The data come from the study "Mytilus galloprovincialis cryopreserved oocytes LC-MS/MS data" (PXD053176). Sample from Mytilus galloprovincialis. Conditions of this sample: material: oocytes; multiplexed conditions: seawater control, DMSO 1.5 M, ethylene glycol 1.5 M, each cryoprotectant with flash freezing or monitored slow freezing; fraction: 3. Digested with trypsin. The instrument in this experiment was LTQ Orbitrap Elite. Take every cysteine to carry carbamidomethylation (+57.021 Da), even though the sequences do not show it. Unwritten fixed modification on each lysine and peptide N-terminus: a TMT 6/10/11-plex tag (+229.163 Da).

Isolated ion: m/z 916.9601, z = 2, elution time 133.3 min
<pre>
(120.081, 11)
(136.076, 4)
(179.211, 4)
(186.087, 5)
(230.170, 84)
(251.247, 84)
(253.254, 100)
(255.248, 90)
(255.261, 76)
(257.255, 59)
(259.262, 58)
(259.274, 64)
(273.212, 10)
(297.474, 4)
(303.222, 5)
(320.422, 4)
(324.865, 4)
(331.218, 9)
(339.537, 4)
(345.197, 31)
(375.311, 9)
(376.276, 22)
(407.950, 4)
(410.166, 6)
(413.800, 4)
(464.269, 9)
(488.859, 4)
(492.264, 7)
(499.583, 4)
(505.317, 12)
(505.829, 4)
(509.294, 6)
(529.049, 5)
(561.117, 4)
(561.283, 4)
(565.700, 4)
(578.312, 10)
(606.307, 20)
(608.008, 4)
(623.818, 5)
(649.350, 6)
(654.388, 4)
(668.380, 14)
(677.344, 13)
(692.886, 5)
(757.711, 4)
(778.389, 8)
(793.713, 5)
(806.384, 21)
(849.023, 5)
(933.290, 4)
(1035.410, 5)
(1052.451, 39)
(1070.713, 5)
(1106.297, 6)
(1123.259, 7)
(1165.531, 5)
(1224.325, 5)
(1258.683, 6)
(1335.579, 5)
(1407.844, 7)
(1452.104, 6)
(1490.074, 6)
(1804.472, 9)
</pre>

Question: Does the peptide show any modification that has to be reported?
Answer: None.

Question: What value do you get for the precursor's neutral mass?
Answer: 1831.906 Da, where the mass equals 2 times (m/z − 1.00728).

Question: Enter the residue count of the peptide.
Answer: Peptide length = 11 residues.

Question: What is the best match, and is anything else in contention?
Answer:
1) DFNAEMDLYEK (confident, 99%)

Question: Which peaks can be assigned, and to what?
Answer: 120.08 = immonium F | 136.08 = immonium Y | 230.17 = intact tag | 345.20 = b1 | 376.28 = y1 | 464.27 = a2 | 492.26 = b2 | 505.32 = y2 | 578.31 = a3 | 606.31 = b3 | 649.35 = a4 | 668.38 = y3 | 677.34 = b4 | 778.39 = a5 | 806.38 = b5 | 1052.45 = b7 | 1165.53 = b8